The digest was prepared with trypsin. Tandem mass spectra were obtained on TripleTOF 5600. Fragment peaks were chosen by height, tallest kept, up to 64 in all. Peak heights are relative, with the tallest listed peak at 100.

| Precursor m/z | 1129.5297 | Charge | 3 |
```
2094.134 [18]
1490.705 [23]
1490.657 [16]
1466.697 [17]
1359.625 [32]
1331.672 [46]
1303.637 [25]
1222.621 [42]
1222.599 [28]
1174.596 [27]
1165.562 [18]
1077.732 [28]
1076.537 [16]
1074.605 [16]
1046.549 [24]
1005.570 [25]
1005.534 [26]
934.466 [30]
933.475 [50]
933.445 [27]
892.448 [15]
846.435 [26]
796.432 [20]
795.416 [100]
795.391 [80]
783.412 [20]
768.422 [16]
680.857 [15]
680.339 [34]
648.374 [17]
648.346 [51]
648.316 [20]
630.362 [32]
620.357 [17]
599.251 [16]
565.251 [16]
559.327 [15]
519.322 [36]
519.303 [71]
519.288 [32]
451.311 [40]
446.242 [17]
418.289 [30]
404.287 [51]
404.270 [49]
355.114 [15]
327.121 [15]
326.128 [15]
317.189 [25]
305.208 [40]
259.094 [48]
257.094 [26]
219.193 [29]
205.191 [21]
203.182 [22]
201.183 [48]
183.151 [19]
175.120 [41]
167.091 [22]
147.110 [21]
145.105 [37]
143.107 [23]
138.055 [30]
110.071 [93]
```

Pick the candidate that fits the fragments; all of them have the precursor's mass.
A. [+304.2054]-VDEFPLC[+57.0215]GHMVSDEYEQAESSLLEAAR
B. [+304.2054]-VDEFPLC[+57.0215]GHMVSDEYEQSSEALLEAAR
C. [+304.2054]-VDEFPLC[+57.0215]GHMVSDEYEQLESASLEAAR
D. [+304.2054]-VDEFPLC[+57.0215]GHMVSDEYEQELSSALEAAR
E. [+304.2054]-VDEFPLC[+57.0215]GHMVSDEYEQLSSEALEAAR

Candidate E.

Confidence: confident
Assignments:
795.416: b4+
110.071: H immonium
795.391: b11++
519.303: b2+
404.287: b1+
648.346: b3+
933.475: y9+
175.120: y1+
680.339: b9++
630.362: y6+
1222.599: b8+
1174.596: y11+
846.435: y8+
1303.637: y12+
317.189: y3+
1005.570: b6+
1046.549: y10+
1490.705: b10+
1466.697: y13+
620.357: a3+
446.242: y4+
559.327: y5+
326.128: int. GHM